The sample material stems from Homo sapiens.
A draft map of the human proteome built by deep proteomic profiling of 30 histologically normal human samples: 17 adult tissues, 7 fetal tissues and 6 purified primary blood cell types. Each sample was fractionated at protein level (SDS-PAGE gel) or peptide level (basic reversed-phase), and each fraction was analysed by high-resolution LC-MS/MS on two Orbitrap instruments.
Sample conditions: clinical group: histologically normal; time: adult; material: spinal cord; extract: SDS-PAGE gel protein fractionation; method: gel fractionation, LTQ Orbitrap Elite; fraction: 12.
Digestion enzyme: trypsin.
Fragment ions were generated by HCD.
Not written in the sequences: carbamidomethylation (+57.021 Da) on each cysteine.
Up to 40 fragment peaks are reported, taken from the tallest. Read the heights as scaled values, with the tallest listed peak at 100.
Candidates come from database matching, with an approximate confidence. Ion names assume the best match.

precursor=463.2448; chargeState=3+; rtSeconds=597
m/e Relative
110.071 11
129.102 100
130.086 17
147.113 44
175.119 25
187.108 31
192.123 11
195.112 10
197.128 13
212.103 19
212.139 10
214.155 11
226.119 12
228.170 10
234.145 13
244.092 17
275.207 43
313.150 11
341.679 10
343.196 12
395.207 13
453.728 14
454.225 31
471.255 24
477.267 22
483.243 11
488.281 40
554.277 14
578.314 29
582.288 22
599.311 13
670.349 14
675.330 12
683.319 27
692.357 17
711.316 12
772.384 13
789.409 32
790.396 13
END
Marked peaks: 129.102: y1-H2O; 147.113: y1; 275.207: y2; 789.409: y7; 187.108: y3-NH3^2; 454.225: b4-NH3; 578.314: y5; 471.255: b4; 582.288: b5-NH3; 477.267: y4; 212.103: PN internal; 130.086: y1-NH3; 244.092: N[Deamidated]Q internal; 692.357: y6; 395.207: y7^2; 599.311: b5; 772.384: y7-NH3; 343.196: b3; 675.330: y6-NH3; 226.119: QP internal; 313.150: PNT internal; 228.170: b2
Interpretation: KVN[Deamidated]QQPNTSDKK, highly likely / KVNQ[Deamidated]QPNTSDKK, less likely
Modified residues: deamidation on N3
Elemental formula: C57H98N18O22
Calculated monoisotopic mass: 1386.7103 Da
Precursor mass error: +1.6 ppm
Bonds covered: 9 of 11
Protein match: Ubiquitin carboxyl-terminal hydrolase 14 (USP14, P54578)
Species: Homo sapiens
Precursor neutral mass: 1386.713 Da